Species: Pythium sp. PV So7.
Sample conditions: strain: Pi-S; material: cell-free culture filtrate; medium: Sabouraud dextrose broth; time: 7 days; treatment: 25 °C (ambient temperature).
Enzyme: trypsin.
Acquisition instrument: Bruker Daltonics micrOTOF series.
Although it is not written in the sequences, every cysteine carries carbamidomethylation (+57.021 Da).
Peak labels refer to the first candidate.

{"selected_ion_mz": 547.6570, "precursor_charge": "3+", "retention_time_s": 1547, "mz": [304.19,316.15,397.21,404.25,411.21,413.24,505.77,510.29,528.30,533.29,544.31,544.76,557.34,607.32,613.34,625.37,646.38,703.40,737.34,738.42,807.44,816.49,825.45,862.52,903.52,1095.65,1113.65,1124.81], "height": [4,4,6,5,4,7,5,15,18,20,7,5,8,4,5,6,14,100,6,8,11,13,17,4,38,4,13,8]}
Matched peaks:
y(4) 404.25
y(5) 533.29
y(6) 646.38
y(7) 703.40
y(8) 816.49
y(9) 903.52
y(11) 1113.65
b(5) 528.30
y(11)-H2O 1095.65
b(5)-H2O 510.29
DVT internal 316.15
Sequences that fit:
- LVDVTPLSLGIETVGK | good
Calculated monoisotopic mass: 1639.9396 Da | Precursor error: +5.8 ppm | Bond coverage: 7 of 15 | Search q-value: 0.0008 | Precursor neutral mass: 1639.949 Da | Specificity: one end was not made by the enzyme | Order not fixed by the main ion series: L1-T5, P6-L7, T13-K16